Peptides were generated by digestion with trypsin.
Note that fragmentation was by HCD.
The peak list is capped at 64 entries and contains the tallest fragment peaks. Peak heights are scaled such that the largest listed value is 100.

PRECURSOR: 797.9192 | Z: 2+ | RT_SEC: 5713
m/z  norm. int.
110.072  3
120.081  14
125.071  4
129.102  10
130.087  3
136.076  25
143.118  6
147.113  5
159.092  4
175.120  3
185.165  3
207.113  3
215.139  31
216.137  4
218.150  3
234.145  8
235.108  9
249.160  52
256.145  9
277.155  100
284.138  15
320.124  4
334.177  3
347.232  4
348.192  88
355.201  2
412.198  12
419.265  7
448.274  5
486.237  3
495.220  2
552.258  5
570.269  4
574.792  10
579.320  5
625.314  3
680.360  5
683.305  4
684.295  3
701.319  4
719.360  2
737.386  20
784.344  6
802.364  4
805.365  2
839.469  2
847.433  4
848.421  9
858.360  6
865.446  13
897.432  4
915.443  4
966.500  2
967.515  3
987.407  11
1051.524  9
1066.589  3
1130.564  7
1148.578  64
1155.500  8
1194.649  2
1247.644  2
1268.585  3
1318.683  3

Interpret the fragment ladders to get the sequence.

With a charge of 2+, the precursor at m/z 797.9192 amounts to 1593.824 Da as a neutral molecule.

y series | from C-terminus | start H2O + H+ (19.018):
y1 147.113: +128.095 = K
y2 234.145: +87.032 = S
y3 347.232: +113.087 = L/I
y4 448.274: +101.042 = T
y5 579.320: +131.046 = M
y6 680.360: +101.040 = T
y7 737.386: +57.026 = G
y8 865.446: +128.060 = Q
y9 1051.524: +186.078 = W
y10 1148.578: +97.054 = P
y11 1247.644: +99.066 = V
y12 1318.683: +71.039 = A
From the last y ion to the whole peptide (MH+): 276.15 = a gap that fits L/I + Y (order open)

b ladder as read from the N-terminus, with a proton (1.007) as the base:
b2 277.155: +276.148 = a gap that fits L/I + Y (order open)
b3 348.192: +71.037 = A

That gives {276.148}AVPWQGTMTLSK; these steps do not settle the rest. I and L are not distinguished.

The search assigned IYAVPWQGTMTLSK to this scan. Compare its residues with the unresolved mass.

IY accounts for the 276.148 gap (calc. 276.147).
Whole peptide: calculated 1593.823 Da, measured 1593.824.

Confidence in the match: 99%
Fragment matches: 129.10 -> y1-H2O; 130.09 -> y1-NH3; 136.08 -> imm. Y; 147.11 -> y1; 159.09 -> imm. W; 207.11 -> internal YA-CO; 215.14 -> internal TL; 216.14 -> y2-H2O; 234.15 -> y2; 235.11 -> internal YA; 249.16 -> a2; 256.15 -> internal PW-CO; 277.16 -> b2; 284.14 -> internal PW; 334.18 -> internal YAV; 347.23 -> y3; 348.19 -> b3; 412.20 -> internal PWQ; 448.27 -> y4; 570.27 -> internal PWQGT; 574.79 -> y10²⁺; 579.32 -> y5; 680.36 -> y6; 737.39 -> y7; 847.43 -> y8-H2O; 848.42 -> y8-NH3; 865.45 -> y8; 1051.52 -> y9; 1130.56 -> y10-H2O; 1148.58 -> y10; 1247.64 -> y11; 1318.68 -> y12